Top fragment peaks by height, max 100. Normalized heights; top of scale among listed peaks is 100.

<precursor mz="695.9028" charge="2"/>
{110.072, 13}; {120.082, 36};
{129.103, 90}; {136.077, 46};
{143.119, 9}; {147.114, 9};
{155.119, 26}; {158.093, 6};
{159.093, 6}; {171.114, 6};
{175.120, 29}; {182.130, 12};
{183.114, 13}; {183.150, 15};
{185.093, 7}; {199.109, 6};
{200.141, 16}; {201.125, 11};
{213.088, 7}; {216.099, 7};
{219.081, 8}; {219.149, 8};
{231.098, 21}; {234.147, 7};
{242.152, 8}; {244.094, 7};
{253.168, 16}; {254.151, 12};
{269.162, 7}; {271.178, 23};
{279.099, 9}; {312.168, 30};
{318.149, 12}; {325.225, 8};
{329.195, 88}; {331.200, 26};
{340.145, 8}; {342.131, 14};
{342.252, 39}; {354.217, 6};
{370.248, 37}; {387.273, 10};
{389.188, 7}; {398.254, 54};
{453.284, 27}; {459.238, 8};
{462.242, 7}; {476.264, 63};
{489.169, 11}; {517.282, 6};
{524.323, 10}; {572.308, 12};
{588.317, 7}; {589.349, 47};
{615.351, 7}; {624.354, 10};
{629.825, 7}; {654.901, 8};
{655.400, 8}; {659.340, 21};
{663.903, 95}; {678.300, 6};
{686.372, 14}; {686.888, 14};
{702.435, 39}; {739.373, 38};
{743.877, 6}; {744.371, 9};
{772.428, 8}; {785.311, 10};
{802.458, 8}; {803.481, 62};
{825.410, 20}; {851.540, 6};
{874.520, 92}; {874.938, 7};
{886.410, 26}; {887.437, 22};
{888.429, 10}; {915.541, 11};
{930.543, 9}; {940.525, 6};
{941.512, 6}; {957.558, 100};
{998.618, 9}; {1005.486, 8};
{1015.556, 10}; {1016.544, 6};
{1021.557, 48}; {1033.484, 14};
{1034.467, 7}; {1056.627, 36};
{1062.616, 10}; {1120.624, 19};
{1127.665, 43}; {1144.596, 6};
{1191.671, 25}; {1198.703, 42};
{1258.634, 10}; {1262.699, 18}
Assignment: KAAVM(+15.99)ATLLFPGR
Posterior probability: 99%
Precursor error: +7.8 ppm; Matched intensity: 60%; Backbone bonds with an ion: 11 of 12; From protein: Methylthioribulose-1-phosphate dehydratase (APIP, Q96GX9); Organism: Homo sapiens
Peak assignments: 120.08 is imm F, 158.09 is y1-NH3, 175.12 is y1, 182.13 is b2-H2O, 183.11 is b2-NH3, 200.14 is b2, 242.15 is internal AAV, 253.17 is b3-H2O, 254.15 is b3-NH3, 271.18 is b3, 312.17 is y3-NH3, 318.15 is internal AVM(+15.99), 329.20 is y3, 342.25 is a4, 370.25 is b4, 389.19 is internal AAVM(+15.99), 453.28 is b5-CH4SO, 459.24 is y4-NH3, 476.26 is y4, 517.28 is b5, 524.32 is b6-CH4SO, 588.32 is b6, 589.35 is y5, 663.90 is p-CH4SO++, 702.44 is y6, 802.46 is b8, 803.48 is y7, 851.54 is b9-CH4SO, 874.52 is y8, 915.54 is b9, 957.56 is y9-CH4SO, 1021.56 is y9, 1056.63 is y10-CH4SO, 1062.62 is b10, 1120.62 is y10, 1127.67 is y11-CH4SO, 1191.67 is y11, 1198.70 is y12-CH4SO, 1262.70 is y12

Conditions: Sample origin: Homo sapiens. Fragmented by HCD.